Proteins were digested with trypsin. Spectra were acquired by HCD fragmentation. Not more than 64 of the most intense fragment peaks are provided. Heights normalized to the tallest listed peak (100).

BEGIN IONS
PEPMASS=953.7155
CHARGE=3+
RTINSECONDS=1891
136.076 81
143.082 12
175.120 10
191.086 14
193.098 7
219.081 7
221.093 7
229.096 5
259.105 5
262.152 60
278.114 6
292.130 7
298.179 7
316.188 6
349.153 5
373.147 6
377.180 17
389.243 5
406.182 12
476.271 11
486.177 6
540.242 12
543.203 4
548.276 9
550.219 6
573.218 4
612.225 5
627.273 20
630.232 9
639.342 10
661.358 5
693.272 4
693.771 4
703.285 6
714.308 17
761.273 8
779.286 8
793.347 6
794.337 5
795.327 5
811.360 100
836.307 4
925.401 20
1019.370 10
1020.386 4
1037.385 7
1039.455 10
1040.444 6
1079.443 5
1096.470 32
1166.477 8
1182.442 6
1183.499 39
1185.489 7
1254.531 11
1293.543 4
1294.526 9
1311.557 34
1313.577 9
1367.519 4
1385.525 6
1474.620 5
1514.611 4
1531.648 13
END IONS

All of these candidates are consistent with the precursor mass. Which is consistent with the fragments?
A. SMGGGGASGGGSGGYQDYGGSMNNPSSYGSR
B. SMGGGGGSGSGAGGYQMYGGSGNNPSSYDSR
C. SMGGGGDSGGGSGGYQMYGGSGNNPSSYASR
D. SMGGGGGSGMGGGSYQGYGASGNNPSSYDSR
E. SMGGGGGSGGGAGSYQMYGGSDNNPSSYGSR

Answer: D
Matched b and y ions: 5 for A, 13 for B, 4 for C, 21 for D and 6 for E.

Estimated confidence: 99%
Marked peaks:
| m/z | ion |
|---|---|
| 136.076 | immonium Y |
| 175.120 | y1 |
| 191.086 | a2 |
| 193.098 | GY-CO internal |
| 219.081 | b2 |
| 221.093 | GY internal |
| 229.096 | NN internal |
| 259.105 | SGN internal |
| 262.152 | y2 |
| 278.114 | GYG internal |
| 292.130 | YQ internal |
| 349.153 | YQG internal |
| 373.147 | SGNN internal |
| 377.180 | y3 |
| 406.182 | y7^2 |
| 486.177 | b7-H2O |
| 540.242 | y4 |
| 550.219 | PSSYD internal |
| 573.218 | b8-H2O |
| 627.273 | y5 |
| 630.232 | b9-H2O |
| 714.308 | y6 |
| 761.273 | b10-H2O |
| 779.286 | b10 |
| 793.347 | y7-H2O |
| 794.337 | y7-NH3 |
| 811.360 | y7 |
| 836.307 | b11 |
| 925.401 | y8 |
| 1019.370 | b14-H2O |
| 1037.385 | b14 |
| 1039.455 | y9 |
| 1079.443 | y10-NH3 |
| 1096.470 | y10 |
| 1166.477 | y11-NH3 |
| 1182.442 | b15-H2O |
| 1183.499 | y11 |
| 1254.531 | y12 |
| 1293.543 | y13-H2O |
| 1294.526 | y13-NH3 |
| 1311.557 | y13 |
| 1367.519 | b17-H2O |
| 1385.525 | b17 |
| 1474.620 | y14 |
| 1514.611 | y15-NH3 |
| 1531.648 | y15 |